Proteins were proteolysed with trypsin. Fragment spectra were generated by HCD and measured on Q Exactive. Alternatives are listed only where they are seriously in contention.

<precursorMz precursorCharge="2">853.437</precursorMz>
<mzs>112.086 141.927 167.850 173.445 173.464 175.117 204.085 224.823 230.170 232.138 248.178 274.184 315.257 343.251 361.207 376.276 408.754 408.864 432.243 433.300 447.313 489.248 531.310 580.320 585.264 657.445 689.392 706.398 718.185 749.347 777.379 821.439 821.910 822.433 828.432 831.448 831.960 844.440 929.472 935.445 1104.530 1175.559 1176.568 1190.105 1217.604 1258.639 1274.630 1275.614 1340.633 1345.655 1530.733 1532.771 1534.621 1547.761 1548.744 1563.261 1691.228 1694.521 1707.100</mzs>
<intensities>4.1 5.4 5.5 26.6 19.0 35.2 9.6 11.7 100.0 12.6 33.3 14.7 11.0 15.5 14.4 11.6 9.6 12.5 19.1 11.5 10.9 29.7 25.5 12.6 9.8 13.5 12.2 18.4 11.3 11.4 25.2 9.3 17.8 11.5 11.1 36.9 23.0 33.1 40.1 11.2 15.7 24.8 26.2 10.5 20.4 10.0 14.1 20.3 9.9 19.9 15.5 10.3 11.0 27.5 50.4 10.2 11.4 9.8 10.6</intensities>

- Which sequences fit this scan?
  [TMT6plex]-MAVMDQQAAVAEGR
Estimated confidence: 0.90

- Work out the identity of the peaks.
  y1+ +R at 175.117, y2+ +G at 232.138, y9+ at 929.472, b1+ +[TMT6plex]-M at 361.207, b2+ +A at 432.243, b3+ +V at 531.310, b5+ +MD at 777.379, b8+ +QQA at 1104.530, b9+ +A at 1175.559, b10+ +V at 1274.630, b11+ +A at 1345.655, immonium R-NH3 at 112.086, cleaved tag at 230.170, b9+ iso1 at 1176.568

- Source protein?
  Phosphopantothenate--cysteine ligase 1 (PPCS1, Q8GXR5), residues 137 to 150 (shared; other genes: 3).

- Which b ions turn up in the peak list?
  b1, b2, b3, b5, b8, b9, b10 and b11.

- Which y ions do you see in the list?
  y1, y2 and y9.

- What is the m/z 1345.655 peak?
  That peak, m/z 1345.655, is b11+: the first 11 residues (MAVMDQQAAVA), charge 1+.